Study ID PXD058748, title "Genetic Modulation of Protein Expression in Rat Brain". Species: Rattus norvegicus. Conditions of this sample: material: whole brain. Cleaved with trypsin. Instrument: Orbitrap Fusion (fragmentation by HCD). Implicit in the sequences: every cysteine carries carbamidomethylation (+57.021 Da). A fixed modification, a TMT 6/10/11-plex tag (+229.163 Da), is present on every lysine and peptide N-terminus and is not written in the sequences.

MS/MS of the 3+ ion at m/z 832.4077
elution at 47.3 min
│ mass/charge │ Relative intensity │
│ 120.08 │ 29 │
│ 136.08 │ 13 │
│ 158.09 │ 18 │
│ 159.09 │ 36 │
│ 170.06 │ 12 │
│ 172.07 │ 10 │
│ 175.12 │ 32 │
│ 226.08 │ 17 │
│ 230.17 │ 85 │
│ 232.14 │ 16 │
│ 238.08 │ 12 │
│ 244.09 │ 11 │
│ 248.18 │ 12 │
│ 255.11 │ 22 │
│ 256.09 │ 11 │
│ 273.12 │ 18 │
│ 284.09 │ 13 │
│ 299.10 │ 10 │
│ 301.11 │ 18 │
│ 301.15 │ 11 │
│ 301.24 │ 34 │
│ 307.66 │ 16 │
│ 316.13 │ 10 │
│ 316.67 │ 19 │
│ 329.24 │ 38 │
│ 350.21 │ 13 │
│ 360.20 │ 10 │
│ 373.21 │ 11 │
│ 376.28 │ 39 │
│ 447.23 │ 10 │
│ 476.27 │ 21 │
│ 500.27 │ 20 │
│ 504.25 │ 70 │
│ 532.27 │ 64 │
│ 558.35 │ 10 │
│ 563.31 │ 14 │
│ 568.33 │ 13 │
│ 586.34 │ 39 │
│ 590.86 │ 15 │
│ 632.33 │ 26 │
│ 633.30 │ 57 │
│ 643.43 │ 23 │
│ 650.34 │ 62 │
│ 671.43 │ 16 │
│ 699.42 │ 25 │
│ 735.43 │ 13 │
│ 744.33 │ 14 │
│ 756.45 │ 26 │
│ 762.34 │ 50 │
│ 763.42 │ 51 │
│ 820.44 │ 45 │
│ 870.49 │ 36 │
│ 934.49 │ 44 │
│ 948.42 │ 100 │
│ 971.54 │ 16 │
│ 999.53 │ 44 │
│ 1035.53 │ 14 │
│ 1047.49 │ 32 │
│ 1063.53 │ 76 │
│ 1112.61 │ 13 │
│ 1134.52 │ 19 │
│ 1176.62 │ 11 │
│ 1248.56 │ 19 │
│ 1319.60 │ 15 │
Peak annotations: 948.42 = y8, 230.17 = whole tag, 1063.53 = b8, 504.25 = y5, 650.34 = b4, 633.30 = y6, 763.42 = b5, 762.34 = y7, 820.44 = b6, 999.53 = b8-CH4SO, 934.49 = b7, 586.34 = b4-CH4SO, 329.24 = b1, 870.49 = b7-CH4SO, 159.09 = imm. W, 301.24 = a1, 1047.49 = y9, 175.12 = y1, 632.33 = b4-H2O, 756.45 = b6-CH4SO, 699.42 = b5-CH4SO, 255.11 = int. ANS-H2O, 476.27 = b2, 1248.56 = y11, 1134.52 = y10, 301.11 = int. GNE, 158.09 = y1-NH3, 273.12 = int. ANS, 226.08 = int. NE-H2O, 232.14 = y2, 1319.60 = y12, 744.33 = y7-H2O, 563.31 = b3, 1035.53 = a8, 735.43 = a5, 1112.61 = b9-CH4SO, 1176.62 = b9, 244.09 = int. NE, 301.15 = int. NSV, 360.20 = y3, 316.13 = int. WE, 447.23 = y4, 172.07 = int. GN
Peptide candidates: {"VM(ox)SSIGNELANSVWEEGSQGR": "99%"}
PTMs: oxidation on M2
Formula: C101[13C]4H168N29[15N]O38S
Calculated mass: 2494.1961 Da
Matched intensity: 77%
Backbone bonds with an ion: 20 of 20
Precursor neutral mass: 2494.201 Da
Residues whose order the peaks leave open: none